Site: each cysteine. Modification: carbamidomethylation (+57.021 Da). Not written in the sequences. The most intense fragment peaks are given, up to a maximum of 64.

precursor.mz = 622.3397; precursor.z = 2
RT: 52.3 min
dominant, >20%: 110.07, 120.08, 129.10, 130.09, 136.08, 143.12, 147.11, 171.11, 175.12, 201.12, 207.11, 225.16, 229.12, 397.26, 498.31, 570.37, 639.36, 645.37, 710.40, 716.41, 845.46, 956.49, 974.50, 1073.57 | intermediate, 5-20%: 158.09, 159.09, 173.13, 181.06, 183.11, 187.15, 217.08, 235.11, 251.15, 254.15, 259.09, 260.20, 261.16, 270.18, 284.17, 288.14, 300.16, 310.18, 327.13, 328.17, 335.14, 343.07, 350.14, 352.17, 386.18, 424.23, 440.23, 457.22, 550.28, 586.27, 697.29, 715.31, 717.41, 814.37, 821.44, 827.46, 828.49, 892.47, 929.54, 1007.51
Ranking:
- VAVEEAFTHIK (high, 99%)
Calculated monoisotopic mass: 1242.6608 Da; Precursor mass error: +3.2 ppm; Explained intensity: 53%; Organism: Homo sapiens; Neutral mass: 1242.665 Da; Residues the ladder does not order: V1-A2
Fragment annotation: y(1) at 147.11 | y(2) at 260.20 | y(3) at 397.26 | y(4) at 498.31 | y(5) at 645.37 | y(6) at 716.41 | y(7) at 845.46 | y(8) at 974.50 | y(9) at 1073.57 | b(2) at 171.11 | b(3) at 270.18 | y(1)-H2O at 129.10 | y(1)-NH3 at 130.09 | y(8)-H2O at 956.49 | a(2) at 143.12 | internal-VE-CO at 201.12 | internal-VE at 229.12 | internal-HI at 251.15 | internal-EE at 259.09 | internal-AVE at 300.16 | internal-FTH at 386.18 | internal-AFTH at 457.22 | immonium H at 110.07 | immonium F at 120.08

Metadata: organism=Homo sapiens. The spectra were recorded with HCD fragmentation.